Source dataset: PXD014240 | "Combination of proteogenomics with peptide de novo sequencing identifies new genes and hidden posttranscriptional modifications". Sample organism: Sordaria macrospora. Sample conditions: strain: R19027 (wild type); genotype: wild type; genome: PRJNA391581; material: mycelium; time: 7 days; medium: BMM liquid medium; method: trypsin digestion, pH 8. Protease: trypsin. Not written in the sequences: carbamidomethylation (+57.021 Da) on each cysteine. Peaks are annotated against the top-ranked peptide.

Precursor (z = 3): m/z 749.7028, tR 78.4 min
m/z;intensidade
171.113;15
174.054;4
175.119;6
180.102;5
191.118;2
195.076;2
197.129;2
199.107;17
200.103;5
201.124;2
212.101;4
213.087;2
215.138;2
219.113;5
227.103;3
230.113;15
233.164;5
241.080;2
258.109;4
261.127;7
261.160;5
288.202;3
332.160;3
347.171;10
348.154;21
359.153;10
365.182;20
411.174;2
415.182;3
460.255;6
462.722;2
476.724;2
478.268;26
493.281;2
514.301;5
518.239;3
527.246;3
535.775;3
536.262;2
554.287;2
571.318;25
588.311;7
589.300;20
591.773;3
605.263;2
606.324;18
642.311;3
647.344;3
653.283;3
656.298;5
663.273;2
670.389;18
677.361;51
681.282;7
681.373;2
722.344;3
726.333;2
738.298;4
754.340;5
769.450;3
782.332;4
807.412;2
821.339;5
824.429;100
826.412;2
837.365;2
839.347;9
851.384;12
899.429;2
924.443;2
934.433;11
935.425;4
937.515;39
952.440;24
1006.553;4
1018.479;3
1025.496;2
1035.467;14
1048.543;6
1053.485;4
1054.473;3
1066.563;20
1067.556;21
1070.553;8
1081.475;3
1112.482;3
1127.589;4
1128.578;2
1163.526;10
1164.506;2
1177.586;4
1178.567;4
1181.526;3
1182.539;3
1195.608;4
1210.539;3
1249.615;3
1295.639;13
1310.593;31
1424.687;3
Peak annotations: 824.429 is y6+; 677.361 is y5+; 937.515 is y7+; 1310.593 is b12+; 478.268 is y3+; 952.440 is b9+; 348.154 is y2-NH3+; 589.300 is y4-NH3+; 365.182 is y2+; 1066.563 is y8+; 606.324 is y4+; 199.107 is b2+; 230.113 is internal-TQ; 171.113 is a2+; 1035.467 is b10-H2O+; 934.433 is b9-H2O+; 1163.526 is b11-H2O+; 347.171 is y2-H2O+; 839.347 is b8+; 588.311 is y4-H2O+; 681.282 is b6+; 1048.543 is y8-H2O+; 460.255 is y3-H2O+; 821.339 is b8-H2O+; 261.160 is internal-IF; 219.113 is internal-FA; 200.103 is internal-AQ; 233.164 is internal-IF-CO; 754.340 is a7+; 782.332 is b7+; 1053.485 is b10+; 258.109 is internal-QE; 1177.586 is y9-NH3+; 212.101 is internal-TQ-H2O; 332.160 is internal-LW(diox); 518.239 is b10-H2O++; 527.246 is b10++; 415.182 is b4+; 807.412 is y6-NH3+; 1164.506 is b11-NH3+; 197.129 is internal-IT-H2O; 411.174 is b8-H2O++; 924.443 is a9+; 1025.496 is a10+; 663.273 is b6-H2O+; 215.138 is internal-IT; 191.118 is internal-FA-CO; 476.724 is b9++
Shortlist:
  TPTDEHTGITQEIFAQLW(diox)K (90%)
Elemental formula: C100H151N25O34 | Share of listed intensity explained: 70% | Cleavages seen: 14 of 18 | Observed mass: 2246.087 Da | Stretches of unproven order: T1-P2, T3-D4, E5-H6, W18-K19